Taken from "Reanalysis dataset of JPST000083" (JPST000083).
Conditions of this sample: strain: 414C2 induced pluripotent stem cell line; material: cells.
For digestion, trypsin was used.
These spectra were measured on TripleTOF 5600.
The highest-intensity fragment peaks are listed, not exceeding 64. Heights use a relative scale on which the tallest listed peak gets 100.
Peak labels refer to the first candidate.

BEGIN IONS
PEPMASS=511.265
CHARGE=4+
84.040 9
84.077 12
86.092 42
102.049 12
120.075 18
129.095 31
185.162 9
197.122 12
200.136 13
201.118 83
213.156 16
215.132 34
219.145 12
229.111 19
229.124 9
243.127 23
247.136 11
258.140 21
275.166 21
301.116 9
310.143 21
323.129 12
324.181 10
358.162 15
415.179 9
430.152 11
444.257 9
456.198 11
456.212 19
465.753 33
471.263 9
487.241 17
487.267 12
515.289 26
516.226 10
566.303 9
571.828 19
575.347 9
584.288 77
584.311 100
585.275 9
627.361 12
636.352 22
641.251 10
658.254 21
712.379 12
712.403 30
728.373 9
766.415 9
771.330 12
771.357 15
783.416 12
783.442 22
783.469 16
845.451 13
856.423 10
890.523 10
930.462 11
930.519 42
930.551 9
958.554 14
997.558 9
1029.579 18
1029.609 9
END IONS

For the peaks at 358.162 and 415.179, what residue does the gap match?
A difference of 57.017 is observed; it matches glycine (G), residue mass 57.021.

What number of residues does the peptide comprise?
18 residues in total.

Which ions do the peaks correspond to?
275.166 = y2+, 584.311 = y5+, 712.403 = y6+, 783.442 = y7+, 930.519 = y8+, 465.753 = y8++, 1029.579 = y9+, 515.289 = y9++, 571.828 = y10++, 636.352 = y11++, 358.162 = b3+, 415.179 = b4+, 771.357 = b7+, 258.140 = y2-NH3+, 566.303 = y5-H2O+, 766.415 = y7-NH3+, 627.361 = y11-H2O++, 641.251 = b6-NH3+, 301.116 = internal-GEN, 310.143 = internal-PPD

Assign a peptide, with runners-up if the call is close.
DLEGENIEIVFAKPPDQK, 99%

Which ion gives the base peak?
The ion observed at m/z 584.311 is y5+. It represents the last 5 residues (PPDQK), charge 1+.

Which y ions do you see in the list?
y2, y5, y6, y7, y8, y9, y10 and y11.